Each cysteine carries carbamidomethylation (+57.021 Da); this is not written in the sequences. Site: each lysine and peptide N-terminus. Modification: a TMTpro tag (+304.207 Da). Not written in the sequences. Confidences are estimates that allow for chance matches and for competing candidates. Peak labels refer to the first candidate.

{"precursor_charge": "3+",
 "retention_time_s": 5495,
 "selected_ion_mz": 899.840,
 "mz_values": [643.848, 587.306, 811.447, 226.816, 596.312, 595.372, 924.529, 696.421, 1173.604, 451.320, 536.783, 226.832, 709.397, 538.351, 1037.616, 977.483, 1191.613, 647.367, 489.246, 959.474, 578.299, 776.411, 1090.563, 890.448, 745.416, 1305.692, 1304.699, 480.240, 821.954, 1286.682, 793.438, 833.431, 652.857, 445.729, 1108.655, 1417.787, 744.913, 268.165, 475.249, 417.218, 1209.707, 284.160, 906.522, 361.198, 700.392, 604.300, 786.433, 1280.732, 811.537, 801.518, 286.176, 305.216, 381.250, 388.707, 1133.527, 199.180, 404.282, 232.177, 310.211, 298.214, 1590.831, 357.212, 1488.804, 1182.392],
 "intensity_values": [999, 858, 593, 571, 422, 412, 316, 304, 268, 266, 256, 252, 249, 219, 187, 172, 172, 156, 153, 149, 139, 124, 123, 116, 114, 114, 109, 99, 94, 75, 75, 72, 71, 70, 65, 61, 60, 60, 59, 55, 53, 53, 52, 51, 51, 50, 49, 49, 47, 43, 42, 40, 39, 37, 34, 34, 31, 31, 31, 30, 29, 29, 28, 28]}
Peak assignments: 451.320 y1 | 538.351 y2 | 595.372 y3 | 696.421 y4 | 811.447 y5 | 924.529 y6 | 1037.616 y7 | 1108.655 y8 | 1209.707 y9 | 1280.732 y10 | 647.367 b3 | 776.411 b4 | 833.431 b5 | 890.448 b6 | 977.483 b7 | 1090.563 b8 | 1191.613 b9 | 1304.699 b10 | 1417.787 b11 | 1488.804 b12 | 793.438 y5-H2O | 906.522 y6-H2O | 959.474 b7-H2O | 1173.604 b9-H2O | 1286.682 b10-H2O | 268.165 internal IAT-H2O | 286.176 internal IAT | 298.214 internal IIA | 357.212 internal IATA | 305.216 intact tag | 1305.692 b10 iso1
Peptide call: NVEEGGSLTIIATALIDTGSK (secure)
Chemical formula: C105[13C]14H203N25[15N]4O40
Theoretical neutral mass: 2696.5093 Da
Explained intensity: 47%

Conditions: Enzyme used for proteolysis: trypsin. Note that the instrument was Orbitrap Fusion Lumos.